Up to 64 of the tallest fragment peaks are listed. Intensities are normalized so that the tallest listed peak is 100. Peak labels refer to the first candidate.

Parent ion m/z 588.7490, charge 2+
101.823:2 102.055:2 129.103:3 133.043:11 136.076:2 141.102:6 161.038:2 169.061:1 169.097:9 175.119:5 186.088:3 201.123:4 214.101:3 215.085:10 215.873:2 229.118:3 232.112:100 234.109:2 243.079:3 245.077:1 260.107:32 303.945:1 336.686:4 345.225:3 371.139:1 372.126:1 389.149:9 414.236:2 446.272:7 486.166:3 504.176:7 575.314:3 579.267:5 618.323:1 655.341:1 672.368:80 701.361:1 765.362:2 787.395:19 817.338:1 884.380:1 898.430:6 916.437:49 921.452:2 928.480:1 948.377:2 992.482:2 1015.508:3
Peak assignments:
817.34  y7
948.38  y8
229.12  b2
129.10  y1-H2O
884.38  y8-CH4SO
201.12  a2
102.06  imm(E)
Assignment: VEMSDM(ox)SFSK (confidence 55%) / VEM(ox)SDMSFSK (confidence 5%)
Positional isomers that this scan does not fully resolve.
Measured neutral mass: 1175.483 Da
Probably mixed in: C(cam)VEDPETGLR (2+, m/z 588.27): y1 175.12, b2 260.11, y3 345.23, b3 389.15, y4 446.27, b4 504.18, y5 575.31, y6 672.37, y7 787.40, y8 916.44, y9 1015.51

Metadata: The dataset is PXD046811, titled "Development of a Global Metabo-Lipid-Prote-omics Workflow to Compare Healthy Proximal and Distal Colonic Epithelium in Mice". The origin of the sample is Mus musculus. The sample: genotype: wild type; health: healthy. Protease for the digest: trypsin. Acquisition: HCD on Q Exactive HF-X.